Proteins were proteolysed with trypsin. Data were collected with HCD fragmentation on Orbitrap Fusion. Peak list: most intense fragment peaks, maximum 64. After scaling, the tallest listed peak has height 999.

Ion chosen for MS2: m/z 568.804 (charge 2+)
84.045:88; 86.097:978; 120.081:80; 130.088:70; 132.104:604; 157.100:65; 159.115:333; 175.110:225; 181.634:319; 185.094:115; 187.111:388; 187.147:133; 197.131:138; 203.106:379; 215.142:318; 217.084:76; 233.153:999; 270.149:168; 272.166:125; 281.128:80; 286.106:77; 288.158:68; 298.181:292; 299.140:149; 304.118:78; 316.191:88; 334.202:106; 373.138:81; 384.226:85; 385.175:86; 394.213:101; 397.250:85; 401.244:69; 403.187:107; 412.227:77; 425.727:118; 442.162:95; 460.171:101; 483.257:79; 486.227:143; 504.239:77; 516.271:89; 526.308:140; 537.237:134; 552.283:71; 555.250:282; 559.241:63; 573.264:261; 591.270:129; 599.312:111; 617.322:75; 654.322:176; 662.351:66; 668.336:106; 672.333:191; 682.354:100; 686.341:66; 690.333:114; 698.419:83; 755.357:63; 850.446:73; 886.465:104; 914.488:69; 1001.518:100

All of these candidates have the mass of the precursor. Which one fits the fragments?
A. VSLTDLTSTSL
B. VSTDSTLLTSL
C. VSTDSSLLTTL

Answer: C

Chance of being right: 99%
Fragment annotation:
132.104: y1
233.153: y2
334.202: y3
187.111: b2
288.158: b3
403.187: b4
690.333: b7
215.142: y2-H2O
316.191: y3-H2O
270.149: b3-H2O
385.175: b4-H2O
559.241: b6-H2O
672.333: b7-H2O
886.465: b9-H2O
159.115: a2
175.110: TT-CO internal
185.094: TT-H2O internal
203.106: TT internal
217.084: TD internal
286.106: STD-H2O internal
304.118: STD internal
401.244: SSLL internal
86.097: Imm-L/I